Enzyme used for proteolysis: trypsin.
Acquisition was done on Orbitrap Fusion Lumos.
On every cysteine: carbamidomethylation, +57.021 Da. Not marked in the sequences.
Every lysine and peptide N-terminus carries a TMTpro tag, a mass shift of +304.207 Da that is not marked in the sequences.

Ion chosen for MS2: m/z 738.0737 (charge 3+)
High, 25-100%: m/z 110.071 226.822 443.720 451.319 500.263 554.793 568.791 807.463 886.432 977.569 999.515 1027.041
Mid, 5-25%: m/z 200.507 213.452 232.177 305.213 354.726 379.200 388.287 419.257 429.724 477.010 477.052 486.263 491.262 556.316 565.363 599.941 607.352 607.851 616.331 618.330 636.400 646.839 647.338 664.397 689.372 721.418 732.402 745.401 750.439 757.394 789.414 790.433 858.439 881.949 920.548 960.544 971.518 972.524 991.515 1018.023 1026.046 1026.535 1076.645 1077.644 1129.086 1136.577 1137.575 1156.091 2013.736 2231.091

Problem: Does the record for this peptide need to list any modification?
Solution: No, none.

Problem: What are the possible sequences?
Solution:
1. GGHSGGEIHVGLGNANK, confident

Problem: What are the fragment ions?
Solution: H immonium at 110.071; cleaved tag at 305.213; b(6)++ at 379.200; b(2)+ at 419.257; b(7)++ at 443.720; y(1)+ at 451.319; b(8)-H2O++ at 491.262; b(8)++ at 500.263; b(3)+ at 556.316; y(2)+ at 565.363; b(9)++ at 568.791; y(9)++ at 607.352; y(9)++ isotope at 607.851; b(10)++ at 618.330; y(3)+ at 636.400; b(11)++ at 646.839; b(11)++ isotope at 647.338; precursor-NH3+++ at 732.402; y(4)+ at 750.439; b(6)+ at 757.394; y(5)-NH3+ at 790.433; y(5)+ at 807.463; a(7)+ at 858.439; b(7)+ at 886.432; y(6)+ at 920.548; y(7)-NH3+ at 960.544; a(8)+ at 971.518; y(7)+ at 977.569; b(8)+ at 999.515; y(8)+ at 1076.645; b(9)+ at 1136.577; b(9)+ isotope at 1137.575